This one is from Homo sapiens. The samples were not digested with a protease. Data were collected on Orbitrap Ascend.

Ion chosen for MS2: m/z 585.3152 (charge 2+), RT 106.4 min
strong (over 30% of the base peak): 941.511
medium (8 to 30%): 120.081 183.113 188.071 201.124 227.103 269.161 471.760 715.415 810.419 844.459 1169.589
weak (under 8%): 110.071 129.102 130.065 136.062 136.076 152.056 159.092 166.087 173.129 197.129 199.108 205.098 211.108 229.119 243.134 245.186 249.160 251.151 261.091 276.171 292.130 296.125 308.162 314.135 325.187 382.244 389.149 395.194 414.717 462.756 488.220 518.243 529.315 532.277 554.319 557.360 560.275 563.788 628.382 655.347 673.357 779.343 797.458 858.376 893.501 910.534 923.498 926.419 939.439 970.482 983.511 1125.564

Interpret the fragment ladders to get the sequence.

Charge 2+ and m/z 585.3152 put the neutral mass of the precursor at 1168.616 Da.

y series, read from the C-terminus, starting from water plus a proton (19.018):
y2 269.161: +250.143 = a mass that would fit H + L/I
y3 382.244: +113.083 = L/I
y4 529.315: +147.071 = F
y5 628.382: +99.067 = V
y6 715.415: +87.033 = S
y7 844.459: +129.044 = E
y8 941.511: +97.052 = P
Spacing between the final y ion and MH+: 228.11 = a mass that would fit D + L/I, or E + V, or M + P

Reading, N- to C-terminus: [228.11]PESVFL[250.143] (unresolved stretches are given as masses). L = Leu or Ile.

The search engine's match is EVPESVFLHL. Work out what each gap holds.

Gap 228.11 -> EV (228.111)
Gap 250.143 -> HL (250.143)
The peptide's calculated mass is 1168.613 Da.

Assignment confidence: 0.99
Fragment annotation:
269.161,y2
382.244,y3
529.315,y4
628.382,y5
715.415,y6
844.459,y7
941.511,y8
229.119,b2
251.151,y2-H2O
923.498,y8-H2O
211.108,b2-H2O
308.162,b3-H2O
201.124,a2
197.129,int(VP)
199.108,int(PE-CO)
227.103,int(PE)
296.125,int(PES-H2O)
314.135,int(PES)
560.275,int(PESVF)
673.357,int(PESVFL)
110.071,immonium H
120.081,immonium F